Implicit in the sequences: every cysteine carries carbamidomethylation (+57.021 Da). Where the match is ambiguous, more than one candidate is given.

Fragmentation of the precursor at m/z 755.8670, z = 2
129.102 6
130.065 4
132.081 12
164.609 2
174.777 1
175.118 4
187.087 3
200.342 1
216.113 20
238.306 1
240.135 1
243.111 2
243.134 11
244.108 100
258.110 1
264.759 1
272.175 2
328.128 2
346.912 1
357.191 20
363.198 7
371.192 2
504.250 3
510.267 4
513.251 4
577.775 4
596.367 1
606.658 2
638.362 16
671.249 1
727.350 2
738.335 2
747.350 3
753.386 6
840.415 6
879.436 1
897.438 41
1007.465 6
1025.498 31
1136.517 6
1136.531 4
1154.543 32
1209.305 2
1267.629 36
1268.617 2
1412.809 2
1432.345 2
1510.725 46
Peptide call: GWLEQGSDKFSTR
Estimated confidence: 99%
Other possibilities: none
Mods: none
Precursor mass error: -1.2 ppm
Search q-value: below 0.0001
Species: Nitrososphaera viennensis
What each peak is: 175.118 is y1; 363.198 is y3; 510.267 is y4; 638.362 is y5; 753.386 is y6; 840.415 is y7; 897.438 is y8; 1025.498 is y9; 513.251 is y9^2+; 1154.543 is y10; 577.775 is y10^2+; 1267.629 is y11; 727.350 is y12^2+; 244.108 is b2; 357.191 is b3; 879.436 is y8-18; 504.250 is y9-18^2+; 1136.531 is y10-18; 216.113 is a2; 747.350 is precursor-17^2+; 1510.725 is precursor; 243.134 is int LE; 258.110 is int EQ; 371.192 is int LEQ

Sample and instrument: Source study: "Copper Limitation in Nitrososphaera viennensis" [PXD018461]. The sample material stems from Nitrososphaera viennensis EN76. Conditions of this sample: strain: EN76; material: cells; treatment: copper limitation (TETA chelator); time: 13 days; extract: TRIzol protein extract. Enzyme: trypsin. MS/MS acquired on Q Exactive Plus. The software merged each recognised isotope cluster into one peak at charge 1.